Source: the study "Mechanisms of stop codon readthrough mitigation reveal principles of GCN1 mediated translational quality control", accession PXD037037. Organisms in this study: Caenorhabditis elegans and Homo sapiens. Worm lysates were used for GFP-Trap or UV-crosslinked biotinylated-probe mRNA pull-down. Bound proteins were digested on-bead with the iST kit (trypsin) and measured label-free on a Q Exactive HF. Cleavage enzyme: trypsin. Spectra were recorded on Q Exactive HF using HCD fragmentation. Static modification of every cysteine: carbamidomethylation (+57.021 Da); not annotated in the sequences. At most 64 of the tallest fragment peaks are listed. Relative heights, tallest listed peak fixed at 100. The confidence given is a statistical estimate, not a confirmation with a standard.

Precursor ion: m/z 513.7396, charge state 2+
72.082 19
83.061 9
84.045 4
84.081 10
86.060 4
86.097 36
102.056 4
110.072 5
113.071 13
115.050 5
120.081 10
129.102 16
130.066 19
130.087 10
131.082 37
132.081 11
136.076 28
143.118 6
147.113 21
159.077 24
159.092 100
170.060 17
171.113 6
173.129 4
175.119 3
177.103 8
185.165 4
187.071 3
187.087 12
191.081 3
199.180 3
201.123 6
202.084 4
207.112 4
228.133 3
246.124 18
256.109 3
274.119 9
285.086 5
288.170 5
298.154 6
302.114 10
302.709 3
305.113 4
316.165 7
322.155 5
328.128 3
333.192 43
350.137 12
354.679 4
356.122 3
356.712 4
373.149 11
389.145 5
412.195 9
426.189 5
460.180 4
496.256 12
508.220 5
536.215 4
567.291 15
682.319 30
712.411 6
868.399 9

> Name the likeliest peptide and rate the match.
ASWDAYWK, 99%

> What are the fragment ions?
84.081: immonium K-NH3 | 129.102: y1-H2O | 130.087: y1-NH3 | 131.082: a2 | 136.076: immonium Y | 147.113: y1 | 159.077: b2 | 159.092: immonium W | 187.071: internal DA | 246.124: internal SW-CO | 256.109: internal SW-H2O | 274.119: internal SW | 302.114: internal WD | 316.165: y2-NH3 | 333.192: y2 | 350.137: internal DAY | 373.149: internal WDA | 389.145: internal SWD | 426.189: y6-NH3++ | 460.180: b4 | 496.256: y3 | 536.215: internal WDAY | 567.291: y4 | 682.319: y5 | 868.399: y6

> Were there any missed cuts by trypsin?
None.